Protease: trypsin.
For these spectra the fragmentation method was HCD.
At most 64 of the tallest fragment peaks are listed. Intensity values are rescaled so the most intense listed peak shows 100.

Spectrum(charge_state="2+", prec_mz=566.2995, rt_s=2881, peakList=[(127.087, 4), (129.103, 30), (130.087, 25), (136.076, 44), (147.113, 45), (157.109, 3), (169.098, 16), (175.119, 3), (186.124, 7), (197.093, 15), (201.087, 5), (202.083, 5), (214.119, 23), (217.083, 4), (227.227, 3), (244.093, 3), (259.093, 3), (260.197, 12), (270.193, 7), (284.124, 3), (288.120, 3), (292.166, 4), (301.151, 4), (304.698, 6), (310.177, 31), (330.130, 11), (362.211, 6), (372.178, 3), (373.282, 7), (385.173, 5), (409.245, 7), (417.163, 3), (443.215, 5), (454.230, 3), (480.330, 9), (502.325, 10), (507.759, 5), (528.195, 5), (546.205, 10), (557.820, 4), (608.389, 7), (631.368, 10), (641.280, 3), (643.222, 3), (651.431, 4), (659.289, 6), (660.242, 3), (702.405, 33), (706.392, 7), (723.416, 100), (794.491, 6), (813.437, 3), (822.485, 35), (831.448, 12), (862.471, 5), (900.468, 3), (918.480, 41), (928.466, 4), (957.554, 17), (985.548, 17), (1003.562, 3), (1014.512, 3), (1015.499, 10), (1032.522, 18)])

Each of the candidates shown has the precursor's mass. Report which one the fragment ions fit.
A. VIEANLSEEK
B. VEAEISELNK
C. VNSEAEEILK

It is C, VNSEAEEILK.

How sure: 99%
Explained peaks: 147.113 y1, 260.197 y2, 373.282 y3, 502.325 y4, 631.368 y5, 702.405 y6, 831.448 y7, 918.480 y8, 1032.522 y9, 214.119 b2, 301.151 b3, 129.103 y1-18, 130.087 y1-17, 813.437 y7-18, 900.468 y8-18, 1014.512 y9-18, 1015.499 y9-17, 507.759 y9-18^2+, 197.093 b2-17, 284.124 b3-17, 186.124 a2, 288.120 SEA internal, 330.130 EAE internal, 372.178 EEI internal, 417.163 SEAE internal, 443.215 AEEI internal